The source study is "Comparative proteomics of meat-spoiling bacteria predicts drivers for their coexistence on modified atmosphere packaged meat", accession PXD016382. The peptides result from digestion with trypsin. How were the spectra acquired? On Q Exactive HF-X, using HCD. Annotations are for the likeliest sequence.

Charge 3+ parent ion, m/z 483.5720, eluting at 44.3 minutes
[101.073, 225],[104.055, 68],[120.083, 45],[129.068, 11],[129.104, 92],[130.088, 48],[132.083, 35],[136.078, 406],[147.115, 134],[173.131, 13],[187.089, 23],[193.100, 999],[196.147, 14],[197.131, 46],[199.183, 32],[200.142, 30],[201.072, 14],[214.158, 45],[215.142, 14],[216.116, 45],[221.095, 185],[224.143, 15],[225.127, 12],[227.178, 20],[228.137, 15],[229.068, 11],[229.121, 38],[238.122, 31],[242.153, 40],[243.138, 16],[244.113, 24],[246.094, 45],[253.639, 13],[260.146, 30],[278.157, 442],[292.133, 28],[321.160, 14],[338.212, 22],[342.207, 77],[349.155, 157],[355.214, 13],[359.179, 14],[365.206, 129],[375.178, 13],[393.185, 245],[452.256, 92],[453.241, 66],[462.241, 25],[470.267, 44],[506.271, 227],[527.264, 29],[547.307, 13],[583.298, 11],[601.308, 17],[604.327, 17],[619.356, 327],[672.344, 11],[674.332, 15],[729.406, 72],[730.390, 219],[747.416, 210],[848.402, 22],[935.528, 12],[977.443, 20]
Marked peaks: 147.12 (y1 +K), 355.21 (y3 +HA), 527.26 (y5 +GD), 674.33 (y6 +F), 848.40 (y8 +SS), 977.44 (y9 +E), 246.09 (b2 +MN), 359.18 (b3 +I), 601.31 (b5 +IE), 129.10 (y1-H2O), 130.09 (y1-NH3), 200.14 (y2-H2O), 229.07 (b2-NH3), 583.30 (b5-H2O), 104.06 (imm M), 120.08 (imm F)
Match: MNIIESSFGDHAK (confidence 90%)
Precursor error: +12.1 ppm
Share of listed intensity explained: 11%
Protein's organism: Leuconostoc gelidum
Observed mass: 1447.694 Da
Apparently also in the isolation window: GYQIIDMK/2 at m/z 484.26, with 221.10 (b2), 278.16 (y2), 349.16 (b3), 393.19 (y3), 462.24 (b4), 506.27 (y4), 619.36 (y5), 747.42 (y6)